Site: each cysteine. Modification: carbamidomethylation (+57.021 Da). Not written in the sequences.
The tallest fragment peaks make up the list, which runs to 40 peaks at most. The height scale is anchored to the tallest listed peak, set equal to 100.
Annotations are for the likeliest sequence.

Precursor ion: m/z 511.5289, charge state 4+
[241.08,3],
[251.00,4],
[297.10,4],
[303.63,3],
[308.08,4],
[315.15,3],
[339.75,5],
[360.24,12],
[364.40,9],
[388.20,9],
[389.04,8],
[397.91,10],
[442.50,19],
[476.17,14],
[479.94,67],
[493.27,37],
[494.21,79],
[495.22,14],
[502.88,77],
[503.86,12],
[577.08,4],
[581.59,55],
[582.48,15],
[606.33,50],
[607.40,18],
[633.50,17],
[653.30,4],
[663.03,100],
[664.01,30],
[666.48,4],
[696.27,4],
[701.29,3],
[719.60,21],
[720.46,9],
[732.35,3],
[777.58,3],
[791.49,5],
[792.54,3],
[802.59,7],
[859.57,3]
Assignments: y6 606.33; y7^2+ +L 360.24; y14^2+ 732.35; b10^3+ 364.40; b12^2+ +AY 663.03; b11^3+ or b7^2+ 388.20; b5 or b11^2+ 581.59; y7 or b13^2+ 719.60; y6 isotope 607.40
Candidates:
  KVKPQPPLSDAYLSGM(ox)PAK (confidence 0.99)
Modified residues: oxidation on M16
Chemical formula: C92H151N23O27S
Calculated mass: 2042.0870 Da
Precursor mass error: -0.3 ppm
Explained intensity: 37%
From protein: Large proline-rich protein BAG6 (BAG6, P46379)
Taxon: Homo sapiens
Neutral mass: 2042.086 Da

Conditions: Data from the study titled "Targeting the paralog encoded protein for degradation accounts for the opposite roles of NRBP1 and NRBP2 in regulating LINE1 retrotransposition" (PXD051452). Derived from Homo sapiens. Conditions of this sample: strain: MCF-7; material: cells; extract: immunoprecipitate, in-gel trypsin digest. Cleaved with trypsin. MS2 resolution: low (0.5 m/z tolerance).